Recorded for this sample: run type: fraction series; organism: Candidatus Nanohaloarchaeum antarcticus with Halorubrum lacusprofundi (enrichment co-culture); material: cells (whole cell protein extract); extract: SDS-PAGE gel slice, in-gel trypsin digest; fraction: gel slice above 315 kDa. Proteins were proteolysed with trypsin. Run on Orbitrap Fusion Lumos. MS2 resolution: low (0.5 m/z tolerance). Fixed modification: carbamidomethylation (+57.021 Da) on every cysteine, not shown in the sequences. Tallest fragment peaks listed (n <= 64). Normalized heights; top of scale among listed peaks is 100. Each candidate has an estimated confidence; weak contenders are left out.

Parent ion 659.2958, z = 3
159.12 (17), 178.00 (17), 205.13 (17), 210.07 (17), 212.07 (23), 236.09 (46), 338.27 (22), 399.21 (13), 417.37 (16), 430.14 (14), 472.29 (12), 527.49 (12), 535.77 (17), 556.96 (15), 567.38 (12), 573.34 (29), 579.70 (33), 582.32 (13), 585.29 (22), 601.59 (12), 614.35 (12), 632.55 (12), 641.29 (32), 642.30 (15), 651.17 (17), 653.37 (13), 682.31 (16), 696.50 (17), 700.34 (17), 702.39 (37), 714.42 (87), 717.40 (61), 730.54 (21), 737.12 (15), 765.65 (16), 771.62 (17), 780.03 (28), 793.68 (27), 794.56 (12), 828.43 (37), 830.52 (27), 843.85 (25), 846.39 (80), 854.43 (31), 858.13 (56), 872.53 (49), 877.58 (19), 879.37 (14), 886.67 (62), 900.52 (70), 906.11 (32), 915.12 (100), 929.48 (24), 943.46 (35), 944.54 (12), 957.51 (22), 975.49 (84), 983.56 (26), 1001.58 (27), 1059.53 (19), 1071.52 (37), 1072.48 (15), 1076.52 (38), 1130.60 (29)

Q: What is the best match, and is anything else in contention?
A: EARDLEWTEEGRNQGGE
Chance of being right: 99%

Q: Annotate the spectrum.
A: 159.12 -> imm(W) | 205.13 -> y2 | 472.29 -> b4 | 556.96 -> b9-H2O++ | 567.38 -> b5-H2O | 585.29 -> b5 | 653.37 -> precursor-H2O+++ | 696.50 -> y12++ or b6-H2O | 700.34 -> y7-NH3 | 714.42 -> b6 | 717.40 -> y7 | 737.12 -> b12++ | 846.39 -> y8 | 858.13 -> b14++ | 872.53 -> a7 | 877.58 -> b15-H2O++ | 886.67 -> b15++ | 900.52 -> b7 | 906.11 -> b16-H2O++ | 915.12 -> b16++ | 957.51 -> y9-H2O | 975.49 -> y9 | 983.56 -> b8-H2O | 1001.58 -> b8 | 1059.53 -> y10-NH3 | 1076.52 -> y10 | 1130.60 -> b9

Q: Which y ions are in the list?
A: y2, y7, y8, y9 and y10.

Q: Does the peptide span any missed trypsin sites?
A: 2, C-terminal to R3 and R12.

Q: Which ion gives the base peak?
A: The ion observed at m/z 915.12 is b16++. It represents the first 16 residues (EARDLEWTEEGRNQGG), charge 2+.